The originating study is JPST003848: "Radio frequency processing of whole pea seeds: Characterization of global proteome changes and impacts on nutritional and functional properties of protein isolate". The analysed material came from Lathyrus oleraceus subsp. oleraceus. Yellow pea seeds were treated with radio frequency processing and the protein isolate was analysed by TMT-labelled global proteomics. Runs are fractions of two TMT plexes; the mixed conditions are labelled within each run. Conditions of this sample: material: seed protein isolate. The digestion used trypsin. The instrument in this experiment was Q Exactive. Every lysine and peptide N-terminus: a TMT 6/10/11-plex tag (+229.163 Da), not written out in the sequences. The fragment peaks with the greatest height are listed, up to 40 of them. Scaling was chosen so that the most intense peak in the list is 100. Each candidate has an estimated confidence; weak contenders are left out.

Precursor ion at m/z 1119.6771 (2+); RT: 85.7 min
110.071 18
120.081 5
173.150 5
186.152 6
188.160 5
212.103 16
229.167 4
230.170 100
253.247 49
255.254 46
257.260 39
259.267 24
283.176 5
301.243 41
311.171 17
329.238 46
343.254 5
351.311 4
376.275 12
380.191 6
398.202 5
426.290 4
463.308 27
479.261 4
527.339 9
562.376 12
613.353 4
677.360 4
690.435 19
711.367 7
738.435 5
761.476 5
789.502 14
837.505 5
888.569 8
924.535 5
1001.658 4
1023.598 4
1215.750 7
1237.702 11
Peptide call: VPTPNVSVVDLVVQVSK
Confidence: 0.99
Modified residues: only the fixed ones
Formula: C96[13C]8H178N22[15N]2O29
Theoretical neutral mass: 2237.3401 Da
Share of listed intensity explained: 58%
Bonds covered: 14 of 16
Observed mass: 2237.340 Da
Order taken from the database: P4-N5, V9-D10
Fragment ions:
230.170: tag ion
301.243: a1
311.171: PNV internal
329.238: b1
376.275: y1
398.202: PNVS internal
426.290: b2
463.308: y2
527.339: b3
562.376: y3
690.435: y4
738.435: b5
789.502: y5
837.505: b6
888.569: y6
924.535: b7
1001.658: y7
1023.598: b8
1215.750: y9
1237.702: b10